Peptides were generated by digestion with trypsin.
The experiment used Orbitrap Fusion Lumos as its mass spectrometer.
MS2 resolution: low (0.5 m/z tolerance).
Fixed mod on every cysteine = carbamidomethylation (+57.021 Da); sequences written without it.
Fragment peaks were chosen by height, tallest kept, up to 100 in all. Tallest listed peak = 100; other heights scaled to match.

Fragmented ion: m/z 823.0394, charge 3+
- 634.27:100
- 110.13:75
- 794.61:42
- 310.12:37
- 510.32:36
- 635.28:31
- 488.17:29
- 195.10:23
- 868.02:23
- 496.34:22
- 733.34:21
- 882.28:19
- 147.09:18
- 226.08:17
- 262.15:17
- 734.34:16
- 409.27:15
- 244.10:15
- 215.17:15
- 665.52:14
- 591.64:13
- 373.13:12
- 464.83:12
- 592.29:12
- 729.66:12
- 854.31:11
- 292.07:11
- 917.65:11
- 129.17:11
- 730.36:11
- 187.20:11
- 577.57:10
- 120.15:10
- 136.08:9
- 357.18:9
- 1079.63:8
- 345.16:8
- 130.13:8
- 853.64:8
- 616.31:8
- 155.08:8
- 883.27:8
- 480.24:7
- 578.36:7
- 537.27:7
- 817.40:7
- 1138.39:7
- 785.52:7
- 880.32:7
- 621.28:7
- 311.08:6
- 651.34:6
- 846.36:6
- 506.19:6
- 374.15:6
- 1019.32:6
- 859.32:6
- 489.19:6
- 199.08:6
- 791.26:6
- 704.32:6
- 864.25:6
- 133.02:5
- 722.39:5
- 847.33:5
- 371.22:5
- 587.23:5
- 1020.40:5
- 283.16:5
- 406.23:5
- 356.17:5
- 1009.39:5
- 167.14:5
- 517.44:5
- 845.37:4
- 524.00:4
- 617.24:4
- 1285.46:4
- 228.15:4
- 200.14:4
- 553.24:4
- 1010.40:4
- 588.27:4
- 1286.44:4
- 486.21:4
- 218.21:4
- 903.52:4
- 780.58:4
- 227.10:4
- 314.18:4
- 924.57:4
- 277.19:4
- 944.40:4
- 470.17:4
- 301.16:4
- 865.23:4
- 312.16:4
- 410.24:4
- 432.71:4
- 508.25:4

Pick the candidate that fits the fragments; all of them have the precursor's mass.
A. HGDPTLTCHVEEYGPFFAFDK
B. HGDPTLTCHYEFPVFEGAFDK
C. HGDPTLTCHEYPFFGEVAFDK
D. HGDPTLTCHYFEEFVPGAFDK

D
b and y ions matched: 18 for A, 21 for B, 18 for C and 27 for D.

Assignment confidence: secure
Fragment assignments: 110.13 [immonium H], 120.15 [immonium F], 129.17 [y1-H2O+], 136.08 [immonium Y], 147.09 [y1+], 167.14 [a2+], 195.10 [b2+], 244.10 [y2-H2O+], 262.15 [y2+], 292.07 [b3-H2O+], 310.12 [b3+], 409.27 [y3+], 410.24 [y3+ iso1], 480.24 [y4+], 508.25 [b5+], 510.32 [b9++], 537.27 [y5+], 591.64 [b10++], 621.28 [b6+], 634.27 [y6+], 635.28 [y6+ iso1], 665.52 [b11++], 704.32 [b7-H2O+], 722.39 [b7+], 729.66 [b12++], 733.34 [y7+], 794.61 [b13++], 868.02 [b14++], 882.28 [b8+], 883.27 [b8+ iso1], 917.65 [b15++], 1009.39 [y9+], 1079.63 [y18++]